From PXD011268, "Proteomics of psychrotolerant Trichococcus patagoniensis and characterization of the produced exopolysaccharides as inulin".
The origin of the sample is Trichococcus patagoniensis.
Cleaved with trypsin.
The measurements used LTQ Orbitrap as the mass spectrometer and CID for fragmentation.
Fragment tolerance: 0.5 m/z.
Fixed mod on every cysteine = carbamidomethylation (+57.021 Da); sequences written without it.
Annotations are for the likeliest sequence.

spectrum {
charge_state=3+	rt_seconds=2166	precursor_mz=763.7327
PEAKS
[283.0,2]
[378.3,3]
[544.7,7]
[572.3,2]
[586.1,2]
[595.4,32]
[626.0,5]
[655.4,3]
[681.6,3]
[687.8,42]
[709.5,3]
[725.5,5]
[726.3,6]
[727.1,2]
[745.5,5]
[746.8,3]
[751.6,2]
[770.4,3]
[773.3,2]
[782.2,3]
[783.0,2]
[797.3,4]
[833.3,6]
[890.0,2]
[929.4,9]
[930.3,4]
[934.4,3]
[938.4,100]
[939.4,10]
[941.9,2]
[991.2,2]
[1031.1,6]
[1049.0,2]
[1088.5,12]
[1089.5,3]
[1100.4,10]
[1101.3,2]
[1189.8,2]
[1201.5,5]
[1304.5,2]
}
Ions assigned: 655.4: y5 | 726.3: y6 | 797.3: y7 | 934.4: y8 | 991.2: y9 | 544.7: y10^2+ | 595.4: y11^2+ | 1304.5: y12 | 833.3: y15^2+ | 890.0: y16^2+ | 938.4: y17^2+ | 1031.1: y19^2+ | 687.8: y19^3+ | 725.5: b7 | 1100.4: b10 | 1201.5: b11 | 746.8: b14^2+ | 941.9: b18^2+ | 929.4: y17-H2O^2+ | 1049.0: b20-H2O^2+ | 1088.5: y10 or y20^2+ | 1101.3: b10 isotope
Suggested sequence: IDGKPITFLDTPGHAAFTTMR
Probability: 99%
Modified residues: none | Calculated monoisotopic mass: 2288.1623 Da | Matched intensity: 82% | Bond coverage: 14 of 20 | Protein: Translation initiation factor IF-2 (infB, A0A2T5IKA0) | Position in protein: 365-385 | Species: Trichococcus patagoniensis | Precursor neutral mass: 2288.176 Da